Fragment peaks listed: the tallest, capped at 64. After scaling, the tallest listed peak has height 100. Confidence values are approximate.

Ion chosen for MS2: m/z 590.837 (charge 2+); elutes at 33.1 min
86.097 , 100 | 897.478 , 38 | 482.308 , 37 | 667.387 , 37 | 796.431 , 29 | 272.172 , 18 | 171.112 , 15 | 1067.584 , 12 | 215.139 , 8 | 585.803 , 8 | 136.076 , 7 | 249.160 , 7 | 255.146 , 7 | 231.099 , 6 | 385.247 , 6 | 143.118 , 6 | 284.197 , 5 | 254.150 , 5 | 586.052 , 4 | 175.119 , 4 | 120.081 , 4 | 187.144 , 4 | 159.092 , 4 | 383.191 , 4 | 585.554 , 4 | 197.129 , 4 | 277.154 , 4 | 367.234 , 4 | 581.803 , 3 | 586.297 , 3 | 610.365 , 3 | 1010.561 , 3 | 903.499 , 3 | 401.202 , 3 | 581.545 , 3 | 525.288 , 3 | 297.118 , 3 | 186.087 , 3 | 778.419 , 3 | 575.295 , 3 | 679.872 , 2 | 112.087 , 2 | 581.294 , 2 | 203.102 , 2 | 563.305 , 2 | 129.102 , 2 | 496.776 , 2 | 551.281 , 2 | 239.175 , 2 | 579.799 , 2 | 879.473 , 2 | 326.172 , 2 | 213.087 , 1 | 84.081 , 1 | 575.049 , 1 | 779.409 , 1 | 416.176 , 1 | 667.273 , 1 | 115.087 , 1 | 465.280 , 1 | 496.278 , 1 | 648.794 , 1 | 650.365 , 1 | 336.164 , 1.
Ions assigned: y1+ +R = 175.12, y2+ +P = 272.17, y4+ +PL = 482.31, y5+ +Q = 610.37, y6+ +G = 667.39, y8+ +TE = 897.48, y9+ +L = 1010.56, y10+ +G = 1067.58, b2+ +LG = 171.11, b3+ +L = 284.20, b4+ +T = 385.25, y2-NH3+ = 255.15, y4-NH3+ = 465.28, y6-NH3+ = 650.37, y7-NH3+ = 779.41, y8-H2O+ = 879.47, y9-H2O++ = 496.78, y10-H2O++ = 525.29, b4-H2O+ = 367.23, b5-H2O+ = 496.28, a2+ = 143.12, GQ internal = 186.09, LT-CO internal = 187.14, LT-H2O internal = 197.13, TE-CO internal = 203.10, TE-H2O internal = 213.09, LT internal = 215.14, TE internal = 231.10, GLTE internal = 401.20, TEGQ internal = 416.18, imm. L/I = 86.10, imm. R-NH3 = 112.09
Proposed peptide: LGLTEGQPLPR
ID confidence: 99%
Next best: none
Molecular formula: C52H89N15O16 | Explained intensity: 73% | Backbone bonds with an ion: 9 of 10 | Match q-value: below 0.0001 | Protein match: Phosphoribosylaminoimidazole-succinocarboxamide synthase 1 (purC1, Q9A5F9) | Residues: 106-116 | Species: Caulobacter vibrioides | Order not shown by the fragments: P8-L9

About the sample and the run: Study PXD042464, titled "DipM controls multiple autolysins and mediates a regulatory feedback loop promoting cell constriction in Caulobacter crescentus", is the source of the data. The sample comes from Caulobacter vibrioides. The digesting enzyme was trypsin. Mass spectrometer: Q Exactive Plus. Fragmentation method: HCD.